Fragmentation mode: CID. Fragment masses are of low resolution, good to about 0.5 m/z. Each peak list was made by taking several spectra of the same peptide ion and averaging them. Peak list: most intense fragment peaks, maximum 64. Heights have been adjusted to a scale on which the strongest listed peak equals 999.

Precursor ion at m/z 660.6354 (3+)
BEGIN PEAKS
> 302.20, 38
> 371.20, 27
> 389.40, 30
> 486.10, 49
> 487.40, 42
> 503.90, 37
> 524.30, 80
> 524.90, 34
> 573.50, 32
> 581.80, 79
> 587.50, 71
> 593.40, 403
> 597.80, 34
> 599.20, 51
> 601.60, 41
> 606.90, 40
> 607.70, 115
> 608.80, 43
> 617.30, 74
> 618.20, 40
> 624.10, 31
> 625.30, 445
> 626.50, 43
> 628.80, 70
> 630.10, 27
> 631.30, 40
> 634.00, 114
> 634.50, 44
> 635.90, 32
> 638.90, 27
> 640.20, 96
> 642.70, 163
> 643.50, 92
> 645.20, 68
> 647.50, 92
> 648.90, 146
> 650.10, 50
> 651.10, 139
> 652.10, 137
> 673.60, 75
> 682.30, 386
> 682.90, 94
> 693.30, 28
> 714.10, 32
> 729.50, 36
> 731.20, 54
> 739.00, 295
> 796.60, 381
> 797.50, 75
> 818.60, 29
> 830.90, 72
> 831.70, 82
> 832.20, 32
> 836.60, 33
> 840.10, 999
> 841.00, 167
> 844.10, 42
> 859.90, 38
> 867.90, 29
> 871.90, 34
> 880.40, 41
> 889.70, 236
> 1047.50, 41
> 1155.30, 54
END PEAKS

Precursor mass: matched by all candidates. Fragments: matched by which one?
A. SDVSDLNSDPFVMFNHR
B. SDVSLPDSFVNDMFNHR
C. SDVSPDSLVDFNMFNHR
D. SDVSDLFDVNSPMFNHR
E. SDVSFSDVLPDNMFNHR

Choice A (SDVSDLNSDPFVMFNHR). Matches among the b and y ions: 16 for A, 10 for B, 9 for C, 11 for D and 8 for E.

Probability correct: 99%
What each peak is:
* 302.20 = b3
* 371.20 = b4-H2O
* 524.30 = y8²⁺
* 581.80 = y9²⁺
* 593.40 = y15³⁺
* 617.30 = b6
* 625.30 = y10²⁺
* 638.90 = b12²⁺
* 682.30 = y11²⁺
* 731.20 = b7
* 739.00 = y12²⁺
* 796.60 = y13²⁺
* 840.10 = y14²⁺
* 889.70 = y15²⁺
* 1047.50 = y8